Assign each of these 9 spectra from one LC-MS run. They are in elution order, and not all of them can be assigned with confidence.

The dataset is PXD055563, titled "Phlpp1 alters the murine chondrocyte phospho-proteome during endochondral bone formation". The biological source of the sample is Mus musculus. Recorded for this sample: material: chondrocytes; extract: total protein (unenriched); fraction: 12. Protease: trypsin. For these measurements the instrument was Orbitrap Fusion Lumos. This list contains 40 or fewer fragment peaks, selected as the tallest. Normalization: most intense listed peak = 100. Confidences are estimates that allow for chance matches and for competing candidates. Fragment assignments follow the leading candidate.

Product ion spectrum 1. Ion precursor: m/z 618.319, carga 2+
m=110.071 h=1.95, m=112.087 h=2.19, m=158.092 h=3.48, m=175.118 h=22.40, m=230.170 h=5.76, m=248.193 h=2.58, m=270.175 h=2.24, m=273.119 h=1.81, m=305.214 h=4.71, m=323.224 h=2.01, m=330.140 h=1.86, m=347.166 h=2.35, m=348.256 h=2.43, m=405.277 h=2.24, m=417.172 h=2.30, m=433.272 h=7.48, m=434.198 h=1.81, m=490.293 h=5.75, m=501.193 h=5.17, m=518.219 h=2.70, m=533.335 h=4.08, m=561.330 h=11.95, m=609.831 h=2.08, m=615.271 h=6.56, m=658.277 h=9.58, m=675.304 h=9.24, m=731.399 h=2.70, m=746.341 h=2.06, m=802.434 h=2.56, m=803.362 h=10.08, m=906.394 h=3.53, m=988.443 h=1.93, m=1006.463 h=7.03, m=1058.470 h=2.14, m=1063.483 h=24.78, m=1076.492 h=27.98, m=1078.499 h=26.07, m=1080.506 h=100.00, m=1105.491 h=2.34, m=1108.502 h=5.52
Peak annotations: 175.118 y1 +R, 347.166 y3 +GD, 434.198 y4 +S, 675.304 y7 +P(ox)GA, 746.341 y8 +A, 803.362 y9 +G, 433.272 b1 +(tmtpro)-Q, 490.293 b2 +G, 561.330 b3 +A, 731.399 b5 +P(ox)G, 802.434 b6 +A, 158.092 y1-NH3, 273.119 y2-NH3, 330.140 y3-NH3, 417.172 y4-NH3, 658.277 y7-NH3, 405.277 a1, 533.335 a3, 501.193 P(ox)GASGD internal, 112.087 R-NH3 immonium, 305.214 cleaved tag
Putative IDs: {"(tmtpro)-QGAP(ox)GASGDR": "moderate, 75%"}

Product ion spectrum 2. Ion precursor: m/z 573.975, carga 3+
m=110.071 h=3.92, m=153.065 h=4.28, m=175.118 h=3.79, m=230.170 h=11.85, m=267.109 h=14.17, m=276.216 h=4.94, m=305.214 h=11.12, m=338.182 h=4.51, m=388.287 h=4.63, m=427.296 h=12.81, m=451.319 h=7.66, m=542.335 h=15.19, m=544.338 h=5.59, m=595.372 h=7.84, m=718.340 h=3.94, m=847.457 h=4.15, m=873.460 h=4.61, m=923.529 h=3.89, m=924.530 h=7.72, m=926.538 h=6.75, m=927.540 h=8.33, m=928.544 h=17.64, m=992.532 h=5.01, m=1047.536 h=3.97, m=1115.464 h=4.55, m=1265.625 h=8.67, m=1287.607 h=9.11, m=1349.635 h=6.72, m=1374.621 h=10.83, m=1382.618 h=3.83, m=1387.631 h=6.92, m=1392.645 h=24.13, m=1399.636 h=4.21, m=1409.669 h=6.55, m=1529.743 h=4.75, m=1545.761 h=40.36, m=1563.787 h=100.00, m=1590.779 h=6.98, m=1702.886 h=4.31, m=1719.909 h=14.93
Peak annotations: 451.319 y1 +K(tmtpro), 873.460 y5, 847.457 b4, 1047.536 b6 +AE, 1719.909 parent, 305.214 cleaved tag
Putative IDs: {"(tmtpro)-ERQEAEEAK(tmtpro) plus a sodium ion in place of a proton (+21.982 Da), site not determined": "very weak, 35%"}

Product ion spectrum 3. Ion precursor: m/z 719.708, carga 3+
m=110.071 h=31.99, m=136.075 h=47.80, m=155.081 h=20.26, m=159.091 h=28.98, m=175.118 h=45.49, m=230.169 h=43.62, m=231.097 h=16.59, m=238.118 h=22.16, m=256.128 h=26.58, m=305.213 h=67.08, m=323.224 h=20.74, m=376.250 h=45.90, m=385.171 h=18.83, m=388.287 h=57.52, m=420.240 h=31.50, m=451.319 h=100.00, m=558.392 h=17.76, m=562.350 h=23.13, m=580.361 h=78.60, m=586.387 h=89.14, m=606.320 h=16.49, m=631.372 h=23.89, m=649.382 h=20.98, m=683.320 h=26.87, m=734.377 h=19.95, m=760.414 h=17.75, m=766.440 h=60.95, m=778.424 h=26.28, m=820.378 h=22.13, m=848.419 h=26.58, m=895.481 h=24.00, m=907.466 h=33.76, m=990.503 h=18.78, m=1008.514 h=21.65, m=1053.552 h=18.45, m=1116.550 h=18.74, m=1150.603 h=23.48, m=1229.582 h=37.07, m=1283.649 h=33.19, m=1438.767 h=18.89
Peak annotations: 175.118 y1 +R, 1229.582 y12, 376.250 b1 +(tmtpro)-A, 586.387 b3 +PL, 558.392 a3, 305.213 cleaved tag
Putative IDs: {"(tmtpro)-APLPPM(ox)PTSQGAAQGQER as its M+1 isotope": "very weak, 35%", "(tmtpro)-APLP(ox)PMPTSQGAAQGQER as its M+1 isotope": "very weak, 10%", "(tmtpro)-APLPP(ox)MPTSQGAAQGQER as its M+1 isotope": "very weak, 10%"}
Localization is not certain.

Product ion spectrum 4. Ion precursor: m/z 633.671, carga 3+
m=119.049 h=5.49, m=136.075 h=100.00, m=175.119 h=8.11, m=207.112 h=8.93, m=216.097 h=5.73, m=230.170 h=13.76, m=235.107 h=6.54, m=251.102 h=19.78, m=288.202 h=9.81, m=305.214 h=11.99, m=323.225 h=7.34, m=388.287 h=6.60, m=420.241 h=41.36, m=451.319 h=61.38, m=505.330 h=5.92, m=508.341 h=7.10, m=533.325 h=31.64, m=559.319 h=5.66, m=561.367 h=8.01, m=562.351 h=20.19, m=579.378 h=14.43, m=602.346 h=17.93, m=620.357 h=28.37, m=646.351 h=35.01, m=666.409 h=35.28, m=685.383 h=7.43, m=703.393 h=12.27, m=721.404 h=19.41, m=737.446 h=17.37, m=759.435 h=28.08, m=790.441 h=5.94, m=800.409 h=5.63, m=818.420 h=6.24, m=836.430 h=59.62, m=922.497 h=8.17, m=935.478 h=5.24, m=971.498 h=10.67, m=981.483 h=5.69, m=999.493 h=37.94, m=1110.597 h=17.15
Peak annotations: 451.319 y1 +K(tmtpro), 579.378 y2 +Q, 666.409 y3 +S, 737.446 y4 +A, 420.241 b1 +(tmtpro)-D, 533.325 b2 +I, 620.357 b3 +S, 721.404 b4 +T, 836.430 b5 +N(deam), 999.493 b6 +Y, 561.367 y2-H2O, 562.351 y2-NH3, 602.346 b3-H2O, 703.393 b4-H2O, 818.420 b5-H2O, 981.483 b6-H2O, 505.330 a2, 971.498 a6, 207.112 YA-CO internal, 216.097 SQ internal, 235.107 YA internal, 136.075 Y immonium, 305.214 cleaved tag
Putative IDs: {"(tmtpro)-DISTN(deam)YYASQK(tmtpro)": "very strong, 99%"}
Modifications: a TMTpro tag on the N-terminus, deamidation on N5 and a TMTpro tag on K11
Theoretical neutral mass: 1897.9919 Da
Intensity explained: 74%

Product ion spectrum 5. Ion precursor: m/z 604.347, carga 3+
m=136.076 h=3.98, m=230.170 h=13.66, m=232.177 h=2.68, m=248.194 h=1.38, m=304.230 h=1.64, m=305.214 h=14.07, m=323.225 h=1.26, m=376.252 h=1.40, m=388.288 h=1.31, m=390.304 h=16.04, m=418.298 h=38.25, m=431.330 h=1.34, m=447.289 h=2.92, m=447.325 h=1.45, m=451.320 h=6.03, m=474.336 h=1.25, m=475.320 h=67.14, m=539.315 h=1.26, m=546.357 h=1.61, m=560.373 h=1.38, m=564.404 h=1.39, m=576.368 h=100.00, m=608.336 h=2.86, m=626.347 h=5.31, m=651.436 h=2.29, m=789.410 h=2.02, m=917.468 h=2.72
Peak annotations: 451.320 y1 +K(tmtpro), 564.404 y2 +L, 651.436 y3 +S, 447.289 y5 2+ +LE, 539.315 b2 +(tmtpro)-SF, 626.347 b3 +S, 789.410 b4 +Y, 917.468 b5 +Q, 608.336 b3-H2O, 136.076 Y immonium, 305.214 cleaved tag
Putative IDs: {"(tmtpro)-SFSYQLESLK(tmtpro) as its M+1 isotope": "strong, 90%"}
Modifications: a TMTpro tag on the N-terminus and a TMTpro tag on K10
Theoretical neutral mass: 1809.0169 Da
Intensity explained: 15%

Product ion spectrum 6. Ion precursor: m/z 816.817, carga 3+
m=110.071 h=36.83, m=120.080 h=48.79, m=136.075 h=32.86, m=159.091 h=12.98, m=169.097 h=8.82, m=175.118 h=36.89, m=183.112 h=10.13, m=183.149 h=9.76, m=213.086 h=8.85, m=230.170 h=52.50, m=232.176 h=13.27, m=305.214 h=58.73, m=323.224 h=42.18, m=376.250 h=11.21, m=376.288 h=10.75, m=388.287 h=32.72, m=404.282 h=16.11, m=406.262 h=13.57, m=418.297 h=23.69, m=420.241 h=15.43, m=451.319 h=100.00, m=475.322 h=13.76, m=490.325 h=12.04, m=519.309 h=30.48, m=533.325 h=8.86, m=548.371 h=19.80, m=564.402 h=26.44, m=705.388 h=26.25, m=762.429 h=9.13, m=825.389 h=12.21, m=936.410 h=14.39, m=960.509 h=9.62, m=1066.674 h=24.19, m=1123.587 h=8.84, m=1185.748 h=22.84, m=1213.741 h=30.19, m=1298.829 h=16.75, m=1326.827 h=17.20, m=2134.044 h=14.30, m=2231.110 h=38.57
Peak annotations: 451.319 y1 +K(tmtpro), 564.402 y2 +L, 490.325 b3 2+ +(tmtpro)-K(tmtpro)LE, 1066.674 b4 +S, 1213.741 b5 +F, 1326.827 b6 +L, 1185.748 a5, 1298.829 a6, 120.080 F immonium, 305.214 cleaved tag
Putative IDs: {"(tmtpro)-K(tmtpro)LESFLAQDQDLK(tmtpro) as its M+1 isotope": "strong, 95%"}
Modifications: a TMTpro tag on the N-terminus, a TMTpro tag on K1 and a TMTpro tag on K13
Theoretical neutral mass: 2446.4253 Da
Intensity explained: 38%

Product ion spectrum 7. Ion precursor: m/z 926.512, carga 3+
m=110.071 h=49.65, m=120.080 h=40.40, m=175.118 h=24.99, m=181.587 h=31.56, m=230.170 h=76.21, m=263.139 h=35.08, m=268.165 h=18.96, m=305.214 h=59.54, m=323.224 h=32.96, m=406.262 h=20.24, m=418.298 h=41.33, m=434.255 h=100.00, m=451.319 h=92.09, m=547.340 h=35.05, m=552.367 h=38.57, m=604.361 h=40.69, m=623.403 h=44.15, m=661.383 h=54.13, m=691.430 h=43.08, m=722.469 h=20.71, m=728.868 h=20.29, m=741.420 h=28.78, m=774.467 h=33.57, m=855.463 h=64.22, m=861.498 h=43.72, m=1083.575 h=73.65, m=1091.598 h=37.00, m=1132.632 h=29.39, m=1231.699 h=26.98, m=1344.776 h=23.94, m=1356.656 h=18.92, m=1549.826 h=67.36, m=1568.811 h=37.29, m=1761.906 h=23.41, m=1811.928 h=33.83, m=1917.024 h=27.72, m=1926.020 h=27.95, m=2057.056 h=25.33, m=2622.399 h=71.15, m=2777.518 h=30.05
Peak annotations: 451.319 y1 +K(tmtpro), 552.367 y2 +T, 623.403 y3 +A, 722.469 y4 +V, 1917.024 y16, 434.255 b1 +(tmtpro)-E, 547.340 b2 +I, 661.383 b3 +N, 774.467 b4 +L, 861.498 b5 +S, 1356.656 b10, 1568.811 b12 +VI, 1811.928 b15 +VSG, 406.262 a1, 2777.518 parent, 305.214 cleaved tag
Putative IDs: {"(tmtpro)-EINLSPDSSSVIVSGLMVATK(tmtpro) plus a sodium ion in place of a proton (+21.982 Da), site not determined": "strong, 90%"}

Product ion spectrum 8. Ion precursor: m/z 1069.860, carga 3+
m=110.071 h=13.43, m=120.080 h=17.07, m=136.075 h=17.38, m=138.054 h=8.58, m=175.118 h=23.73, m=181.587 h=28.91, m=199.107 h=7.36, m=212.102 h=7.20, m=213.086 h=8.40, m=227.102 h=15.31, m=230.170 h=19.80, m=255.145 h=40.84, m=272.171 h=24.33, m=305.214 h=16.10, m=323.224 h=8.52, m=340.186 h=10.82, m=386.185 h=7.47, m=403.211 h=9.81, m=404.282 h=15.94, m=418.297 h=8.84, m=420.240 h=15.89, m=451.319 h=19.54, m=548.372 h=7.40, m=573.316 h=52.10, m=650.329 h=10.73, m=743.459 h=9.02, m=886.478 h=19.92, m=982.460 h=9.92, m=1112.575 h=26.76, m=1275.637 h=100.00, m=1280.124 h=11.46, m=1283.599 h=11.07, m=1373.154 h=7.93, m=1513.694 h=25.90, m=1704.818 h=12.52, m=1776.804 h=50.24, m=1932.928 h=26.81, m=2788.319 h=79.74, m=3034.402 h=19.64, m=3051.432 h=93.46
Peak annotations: 175.118 y1 +R, 272.171 y2 +P, 403.211 y3 +M, 573.316 y5 +GI, 886.478 y8 +IAE, 1112.575 y10 +PE, 1275.637 y11 +Y, 2788.319 y24, 420.240 b1 +(tmtpro)-D, 1704.818 b12, 1932.928 b14 +ID, 255.145 y2-NH3, 386.185 y3-NH3, 199.107 PE-CO internal, 227.102 PE internal, 340.186 PEI internal, 120.080 F immonium, 136.075 Y immonium, 305.214 cleaved tag
Putative IDs: {"(tmtpro)-DTEMGQQSLLFQIDYPEIAEGIMPR, carrying a sodium ion in place of a proton (+21.982 Da) at an undetermined site": "weak, 40%"}

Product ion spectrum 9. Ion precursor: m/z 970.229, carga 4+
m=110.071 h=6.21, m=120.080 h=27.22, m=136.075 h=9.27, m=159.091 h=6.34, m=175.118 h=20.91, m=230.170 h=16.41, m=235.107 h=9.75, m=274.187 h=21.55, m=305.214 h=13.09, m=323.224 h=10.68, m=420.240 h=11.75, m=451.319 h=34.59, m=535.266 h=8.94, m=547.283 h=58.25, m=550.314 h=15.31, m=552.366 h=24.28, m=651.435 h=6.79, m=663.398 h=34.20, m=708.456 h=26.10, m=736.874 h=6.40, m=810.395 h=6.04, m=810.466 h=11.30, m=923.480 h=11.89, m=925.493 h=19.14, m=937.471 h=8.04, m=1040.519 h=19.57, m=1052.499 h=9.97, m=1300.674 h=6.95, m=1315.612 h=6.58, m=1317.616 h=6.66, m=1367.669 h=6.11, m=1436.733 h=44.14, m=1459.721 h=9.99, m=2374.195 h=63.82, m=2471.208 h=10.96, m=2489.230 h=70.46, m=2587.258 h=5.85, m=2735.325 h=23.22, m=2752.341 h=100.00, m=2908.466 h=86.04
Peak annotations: 451.319 y1 +K(tmtpro), 552.366 y2 +T, 651.435 y3 +V, 708.456 y4 +G, 550.314 b3 +(tmtpro)-SGT, 663.398 b4 +I, 810.466 b5 +F, 925.493 b6 +D, 1040.519 b7 +N(deam), 1300.674 b9 +FL, 120.080 F immonium, 136.075 Y immonium, 159.091 W immonium, 305.214 cleaved tag
Putative IDs: {"(tmtpro)-SGTIFDN(deam)FLITNDEAYAEEFGNETWGVTK(tmtpro)": "strong, 90%"}
Modifications: a TMTpro tag on the N-terminus, deamidation on N7 and a TMTpro tag on K29
Theoretical neutral mass: 3876.8867 Da
Intensity explained: 28%